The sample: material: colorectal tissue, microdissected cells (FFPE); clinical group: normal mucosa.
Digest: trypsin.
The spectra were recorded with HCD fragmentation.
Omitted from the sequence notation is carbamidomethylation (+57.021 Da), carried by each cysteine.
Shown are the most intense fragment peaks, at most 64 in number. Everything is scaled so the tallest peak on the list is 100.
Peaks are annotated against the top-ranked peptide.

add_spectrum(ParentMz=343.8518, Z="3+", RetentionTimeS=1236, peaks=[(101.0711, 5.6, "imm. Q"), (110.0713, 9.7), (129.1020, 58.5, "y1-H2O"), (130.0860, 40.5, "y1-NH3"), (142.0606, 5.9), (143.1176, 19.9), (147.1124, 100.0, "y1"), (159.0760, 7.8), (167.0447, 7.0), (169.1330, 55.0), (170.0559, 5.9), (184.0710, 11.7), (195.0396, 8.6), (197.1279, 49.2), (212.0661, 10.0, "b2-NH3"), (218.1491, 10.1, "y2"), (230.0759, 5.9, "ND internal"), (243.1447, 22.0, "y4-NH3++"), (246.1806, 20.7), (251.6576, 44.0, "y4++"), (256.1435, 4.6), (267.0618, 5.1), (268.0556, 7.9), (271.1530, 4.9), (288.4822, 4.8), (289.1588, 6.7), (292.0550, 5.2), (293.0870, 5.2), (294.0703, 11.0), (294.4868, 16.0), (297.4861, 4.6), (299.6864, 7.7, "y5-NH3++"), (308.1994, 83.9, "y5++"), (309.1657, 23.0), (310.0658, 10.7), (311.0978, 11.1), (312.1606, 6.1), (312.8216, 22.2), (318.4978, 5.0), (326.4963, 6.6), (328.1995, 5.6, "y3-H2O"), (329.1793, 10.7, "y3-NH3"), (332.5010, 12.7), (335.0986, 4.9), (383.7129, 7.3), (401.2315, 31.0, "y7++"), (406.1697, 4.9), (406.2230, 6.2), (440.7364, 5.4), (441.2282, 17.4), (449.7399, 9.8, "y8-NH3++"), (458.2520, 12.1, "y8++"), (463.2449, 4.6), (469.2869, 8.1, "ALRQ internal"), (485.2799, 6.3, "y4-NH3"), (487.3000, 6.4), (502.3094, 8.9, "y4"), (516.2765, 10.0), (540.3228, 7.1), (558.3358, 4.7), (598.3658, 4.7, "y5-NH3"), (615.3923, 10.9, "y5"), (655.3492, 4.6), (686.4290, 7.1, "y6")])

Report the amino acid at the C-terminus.
Lysine [K].

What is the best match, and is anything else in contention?
NNDALRQAK [99%]